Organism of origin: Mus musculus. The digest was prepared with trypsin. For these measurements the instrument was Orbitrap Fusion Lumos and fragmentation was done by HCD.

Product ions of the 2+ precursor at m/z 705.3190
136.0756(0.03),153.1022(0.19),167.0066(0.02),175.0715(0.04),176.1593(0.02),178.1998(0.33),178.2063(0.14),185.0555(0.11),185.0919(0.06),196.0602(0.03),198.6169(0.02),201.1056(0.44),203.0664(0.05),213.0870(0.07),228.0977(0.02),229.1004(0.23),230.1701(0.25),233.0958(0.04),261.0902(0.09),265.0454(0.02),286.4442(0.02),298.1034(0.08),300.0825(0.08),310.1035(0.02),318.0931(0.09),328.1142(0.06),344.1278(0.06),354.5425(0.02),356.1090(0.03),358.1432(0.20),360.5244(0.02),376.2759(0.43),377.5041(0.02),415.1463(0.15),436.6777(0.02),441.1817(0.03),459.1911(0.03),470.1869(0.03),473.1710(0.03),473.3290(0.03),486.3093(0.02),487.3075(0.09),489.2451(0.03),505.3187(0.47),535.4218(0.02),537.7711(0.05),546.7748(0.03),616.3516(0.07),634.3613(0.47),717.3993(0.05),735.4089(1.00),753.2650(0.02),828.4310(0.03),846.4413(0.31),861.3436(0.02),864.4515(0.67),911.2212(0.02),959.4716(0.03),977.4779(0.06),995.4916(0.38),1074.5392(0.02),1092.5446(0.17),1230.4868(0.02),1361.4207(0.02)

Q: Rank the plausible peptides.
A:
1) DSDPMETEEK(tmt) (confidence 99%)

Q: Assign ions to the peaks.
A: y1+ (376.28) | y2+ (505.32) | y3+ (634.36) | y4+ (735.41) | y5+ (864.45) | y6+ (995.49) | y7+ (1092.54) | y7++ (546.77) | b2+ (203.07) | b3+ (318.09) | b4+ (415.15) | y2-H2O+ (487.31) | y3-H2O+ (616.35) | y4-H2O+ (717.40) | y5-H2O+ (846.44) | y6-H2O+ (977.48) | y6-H2O++ (489.25) | y7-H2O+ (1074.54) | y7-H2O++ (537.77) | b2-H2O+ (185.06) | b3-H2O+ (300.08) | a2+ (175.07) | internal DP-CO (185.09) | internal PM-CO (201.11) | internal DP (213.09) | internal PM (229.10) | internal ME-CO (233.10) | internal ME (261.09) | internal DPM (344.13) | internal PME (358.14) | internal PMET (459.19) | internal DPME (473.17) | tag ion (230.17)